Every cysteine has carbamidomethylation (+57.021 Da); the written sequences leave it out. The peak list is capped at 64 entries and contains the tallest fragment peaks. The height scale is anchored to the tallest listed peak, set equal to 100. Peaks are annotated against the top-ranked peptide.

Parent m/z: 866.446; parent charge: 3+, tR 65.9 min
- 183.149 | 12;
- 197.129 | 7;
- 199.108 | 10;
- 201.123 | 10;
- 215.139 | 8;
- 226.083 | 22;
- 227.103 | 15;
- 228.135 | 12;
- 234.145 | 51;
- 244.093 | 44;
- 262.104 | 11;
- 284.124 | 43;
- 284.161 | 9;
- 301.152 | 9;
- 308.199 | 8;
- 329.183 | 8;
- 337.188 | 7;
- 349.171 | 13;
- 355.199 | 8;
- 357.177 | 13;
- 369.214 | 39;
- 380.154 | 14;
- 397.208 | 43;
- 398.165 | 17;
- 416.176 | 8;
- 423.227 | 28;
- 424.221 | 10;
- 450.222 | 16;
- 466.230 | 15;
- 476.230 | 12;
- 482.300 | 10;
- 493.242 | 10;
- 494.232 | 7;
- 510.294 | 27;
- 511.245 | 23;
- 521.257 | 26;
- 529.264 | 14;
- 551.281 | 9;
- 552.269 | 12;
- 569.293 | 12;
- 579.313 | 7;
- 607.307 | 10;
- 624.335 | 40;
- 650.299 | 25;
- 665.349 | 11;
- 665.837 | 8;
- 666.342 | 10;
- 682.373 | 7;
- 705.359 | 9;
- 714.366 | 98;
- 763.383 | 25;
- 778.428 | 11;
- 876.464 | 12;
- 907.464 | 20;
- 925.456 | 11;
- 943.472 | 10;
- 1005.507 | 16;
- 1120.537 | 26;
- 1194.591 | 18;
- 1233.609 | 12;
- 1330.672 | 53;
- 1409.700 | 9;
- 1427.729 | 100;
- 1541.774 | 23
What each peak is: 234.15 -> y2, 349.17 -> y3, 450.22 -> y4, 521.26 -> y5, 650.30 -> y6, 763.38 -> y7, 876.46 -> y8, 1005.51 -> y9, 1120.54 -> y10, 1233.61 -> y11, 1330.67 -> y12, 665.84 -> y12^2, 1427.73 -> y13, 714.37 -> y13^2, 1541.77 -> y14, 262.10 -> b3, 476.23 -> b5, 943.47 -> b10, 1409.70 -> y13-H2O, 705.36 -> y13-H2O^2, 244.09 -> b3-H2O, 357.18 -> b4-H2O, 529.26 -> b6-H2O, 925.46 -> b10-H2O, 197.13 -> internal-IT-H2O, 199.11 -> internal-PE-CO, 201.12 -> internal-SI, 215.14 -> internal-IT, 227.10 -> internal-PE, 228.14 -> internal-IN, 284.12 -> internal-PEG, 308.20 -> internal-PPI, 397.21 -> internal-PEGI, 423.23 -> internal-PPID, 510.29 -> internal-PEGII, 552.27 -> internal-PPIDE, 624.34 -> internal-PEGIIN, 665.35 -> internal-PPIDEL, 666.34 -> y12^2 13C
Call: SSSITAPEGIINPPIDELLEATDSK - 99%
Elemental formula: C112H185N27O43 | Explained intensity: 74% | Bond coverage: 16 of 24 | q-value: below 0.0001 | Source protein: DNA-directed RNA polymerase subunit omega (rpoZ, A0ABY6I260) | Observed mass: 2596.316 Da

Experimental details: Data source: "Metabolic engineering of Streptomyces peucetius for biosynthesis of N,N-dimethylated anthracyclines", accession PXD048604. The sample is from Streptomyces peucetius subsp. caesius. Enzyme used for proteolysis: trypsin. The peptide ions were fragmented by HCD; the mass spectrometer was Q Exactive HF.